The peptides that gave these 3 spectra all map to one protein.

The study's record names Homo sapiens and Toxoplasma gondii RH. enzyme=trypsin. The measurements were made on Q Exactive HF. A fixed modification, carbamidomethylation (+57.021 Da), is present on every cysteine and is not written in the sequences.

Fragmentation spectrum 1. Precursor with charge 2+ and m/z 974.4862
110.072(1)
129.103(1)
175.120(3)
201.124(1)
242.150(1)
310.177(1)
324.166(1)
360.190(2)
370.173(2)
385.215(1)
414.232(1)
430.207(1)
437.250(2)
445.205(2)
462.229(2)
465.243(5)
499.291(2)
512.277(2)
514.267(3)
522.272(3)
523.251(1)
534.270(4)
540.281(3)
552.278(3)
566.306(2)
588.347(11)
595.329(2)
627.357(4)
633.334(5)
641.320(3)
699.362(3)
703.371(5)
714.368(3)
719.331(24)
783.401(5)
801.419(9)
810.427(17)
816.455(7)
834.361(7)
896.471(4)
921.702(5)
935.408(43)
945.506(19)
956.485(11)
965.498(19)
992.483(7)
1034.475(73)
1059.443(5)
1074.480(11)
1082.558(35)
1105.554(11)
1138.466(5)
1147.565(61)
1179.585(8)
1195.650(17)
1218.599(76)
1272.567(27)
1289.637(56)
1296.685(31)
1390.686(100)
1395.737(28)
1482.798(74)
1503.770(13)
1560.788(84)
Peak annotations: 175.120 is y1 +R, 462.229 is y4 +TGE, 719.331 is y6 +QE, 834.361 is y7 +D, 935.408 is y8 +T, 1034.475 is y9 +V, 1147.565 is y10 +I, 1218.599 is y11 +A, 1289.637 is y12 +A, 1390.686 is y13 +T, 1503.770 is y14 +L, 1560.788 is y15 +G, 445.205 is b6, 801.419 is b10, 370.173 is b5-18, 540.281 is b7-18, 783.401 is b10-18, 201.124 is int. VT
First choice: GSSGVGLTAAIVTDQETGER (firm)

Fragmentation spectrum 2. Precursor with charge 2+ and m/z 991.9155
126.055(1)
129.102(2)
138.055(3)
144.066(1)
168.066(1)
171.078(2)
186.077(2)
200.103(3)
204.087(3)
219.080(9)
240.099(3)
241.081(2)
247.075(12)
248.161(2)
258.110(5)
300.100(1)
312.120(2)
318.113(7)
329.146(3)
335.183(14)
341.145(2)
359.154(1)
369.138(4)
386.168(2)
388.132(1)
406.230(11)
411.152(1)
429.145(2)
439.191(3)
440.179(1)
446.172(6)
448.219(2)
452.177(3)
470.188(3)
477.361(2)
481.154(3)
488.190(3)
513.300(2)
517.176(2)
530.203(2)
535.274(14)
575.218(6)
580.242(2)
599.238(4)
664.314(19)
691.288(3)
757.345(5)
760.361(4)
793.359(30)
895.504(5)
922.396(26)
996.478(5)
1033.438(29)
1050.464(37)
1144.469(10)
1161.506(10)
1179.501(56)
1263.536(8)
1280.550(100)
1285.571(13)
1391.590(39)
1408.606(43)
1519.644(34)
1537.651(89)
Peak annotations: 248.161 is y2 +TK, 406.230 is y4 +AS, 535.274 is y5 +E, 664.314 is y6 +E, 793.359 is y7 +E, 922.396 is y8 +E, 1050.464 is y9 +Q, 1179.501 is y10 +E, 1280.550 is y11 +T, 1408.606 is y12 +Q, 1537.651 is y13 +E, 247.075 is b2 +DM, 318.113 is b3 +A, 446.172 is b4 +Q, 575.218 is b5 +E, 129.102 is y1-18, 1033.438 is y9-17, 1263.536 is y11-17, 1391.590 is y12-17, 1519.644 is y13-18, 300.100 is b3-18, 429.145 is b4-17, 219.080 is a2, 200.103 is int. AQ, 240.099 is int. QE-18, 258.110 is int. QE, 329.146 is int. AQE, 341.145 is int. EQT-18, 359.154 is int. EQT, 386.168 is int. QEQ, 517.176 is int. EEEE
First choice: DMAQEQTEQEEEEASTK (firm)

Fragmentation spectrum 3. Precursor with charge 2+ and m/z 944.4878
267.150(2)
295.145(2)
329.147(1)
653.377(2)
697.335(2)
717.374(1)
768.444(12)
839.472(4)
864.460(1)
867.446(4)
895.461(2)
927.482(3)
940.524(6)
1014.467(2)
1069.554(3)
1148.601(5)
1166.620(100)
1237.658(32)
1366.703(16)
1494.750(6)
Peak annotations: 768.444 is y7, 839.472 is y8 +A, 940.524 is y9 +T, 1069.554 is y10 +E, 1166.620 is y11 +P, 1237.658 is y12 +A, 1366.703 is y13 +E, 1494.750 is y14 +Q, 295.145 is b2 +FF, 653.377 is y6-18, 1148.601 is y11-18, 267.150 is a2, 329.147 is int. QEA
First choice: FFVQEAPETAPTGQLPR (firm)

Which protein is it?
DNA replication licensing factor, putative (BN1205_037560, A0A0F7VB69, Toxoplasma gondii).

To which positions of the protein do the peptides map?
FFVQEAPETAPTGQLPR (340-356), GSSGVGLTAAIVTDQETGER (513-532), DMAQEQTEQEEEEASTK (673-689).

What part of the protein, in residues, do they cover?
54 of 1028 residues; coverage 5%.